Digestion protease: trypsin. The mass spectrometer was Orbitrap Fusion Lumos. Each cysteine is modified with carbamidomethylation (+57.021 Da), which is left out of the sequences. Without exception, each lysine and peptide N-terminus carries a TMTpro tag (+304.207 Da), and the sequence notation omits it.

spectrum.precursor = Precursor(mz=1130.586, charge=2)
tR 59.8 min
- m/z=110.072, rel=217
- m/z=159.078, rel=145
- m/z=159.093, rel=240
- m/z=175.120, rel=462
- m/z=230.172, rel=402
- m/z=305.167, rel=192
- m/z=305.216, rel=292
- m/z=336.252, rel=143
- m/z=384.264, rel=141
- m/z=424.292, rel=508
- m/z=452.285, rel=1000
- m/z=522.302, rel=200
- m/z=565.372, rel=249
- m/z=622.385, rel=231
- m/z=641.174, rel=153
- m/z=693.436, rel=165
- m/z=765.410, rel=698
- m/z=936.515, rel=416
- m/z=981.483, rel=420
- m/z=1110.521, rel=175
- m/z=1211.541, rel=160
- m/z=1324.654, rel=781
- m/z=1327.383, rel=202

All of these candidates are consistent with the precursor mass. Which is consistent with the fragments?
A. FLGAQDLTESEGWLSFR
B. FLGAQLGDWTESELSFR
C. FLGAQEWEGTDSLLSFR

A. Matched b and y ions by option: 11 for A, 6 for B and 6 for C.

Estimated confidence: confident
Explained peaks: b1 = 452.285, y11 = 1324.654, y6 = 765.410, a1 = 424.292, y1 = 175.120, y8 = 981.483, b6 = 936.515, intact tag = 305.216, b2 = 565.372, imm. W = 159.093, b3 = 622.385, y4 = 522.302, y2-NH3 = 305.167, y9 = 1110.521, b4 = 693.436